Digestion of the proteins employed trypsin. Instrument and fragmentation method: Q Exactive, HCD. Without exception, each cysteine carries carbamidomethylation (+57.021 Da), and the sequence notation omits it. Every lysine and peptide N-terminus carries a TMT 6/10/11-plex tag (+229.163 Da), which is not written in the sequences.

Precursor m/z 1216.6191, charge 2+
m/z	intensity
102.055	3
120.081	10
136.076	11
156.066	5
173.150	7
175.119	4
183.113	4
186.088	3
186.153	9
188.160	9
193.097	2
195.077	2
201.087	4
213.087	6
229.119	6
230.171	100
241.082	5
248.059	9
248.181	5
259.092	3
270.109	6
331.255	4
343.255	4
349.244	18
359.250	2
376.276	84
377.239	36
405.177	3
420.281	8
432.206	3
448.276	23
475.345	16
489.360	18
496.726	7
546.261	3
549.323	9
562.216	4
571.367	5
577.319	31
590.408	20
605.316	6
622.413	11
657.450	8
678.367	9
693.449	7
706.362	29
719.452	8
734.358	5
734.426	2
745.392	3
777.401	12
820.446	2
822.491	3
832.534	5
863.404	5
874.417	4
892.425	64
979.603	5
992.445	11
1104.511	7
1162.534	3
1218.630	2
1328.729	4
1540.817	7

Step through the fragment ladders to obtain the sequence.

Precursor m/z 1216.6191 at 2+ works out to 2431.224 Da neutral mass.

Starting from water plus a proton (19.018), the y series reads from the C-terminus:
y1 376.276: +357.258 = K(+229.16)
y2 489.360: +113.084 = L/I
y3 590.408: +101.048 = T
y4 719.452: +129.044 = E
y5 832.534: +113.082 = L/I
y6 979.603: +147.069 = F
y ion 1328.729: +349.126 = a mass that would fit W + Y
y ion 1540.817: +212.088 = a mass that would fit D + P
Step from the last y ion to MH+: 891.41 = residues not identified by this step

b ions, from the N-terminus, starting at a proton (1.007):
b1 377.239: +376.232 = F with the terminal +229.16
b2 448.276: +71.037 = A
b3 577.319: +129.043 = E
b4 706.362: +129.043 = E
b5 777.401: +71.039 = A
b6 892.425: +115.024 = D
b8 1104.511: +212.086 = a mass that would fit D + P

So far the sequence reads FAEEAD<212.086><349.126>FLETLK, with masses in place of the unread parts. L is written for L/I.

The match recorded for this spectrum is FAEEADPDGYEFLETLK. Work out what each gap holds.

- PD: calculated 212.080, observed 212.086
- GYE: calculated 349.127, observed 349.126
The whole peptide comes to 2431.220 Da, against 2431.224 measured.

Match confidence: very strong
Interpreted peaks:
230.171	intact tag
376.276	y1
892.425	b6
377.239	b1
577.319	b3
706.362	b4
448.276	b2
590.408	y3
489.360	y2
349.244	a1
777.401	b5
136.076	imm Y
120.081	imm F
549.323	a3
678.367	a4
719.452	y4
420.281	a2
1540.817	y11
1104.511	b8
270.109	internal PDG
213.087	internal DP
241.082	internal EE-H2O
979.603	y6
832.534	y5
562.216	internal PDGYE
201.087	internal AE
1328.729	y9
874.417	b6-H2O
259.092	internal EE
102.055	imm E
359.250	y1-NH3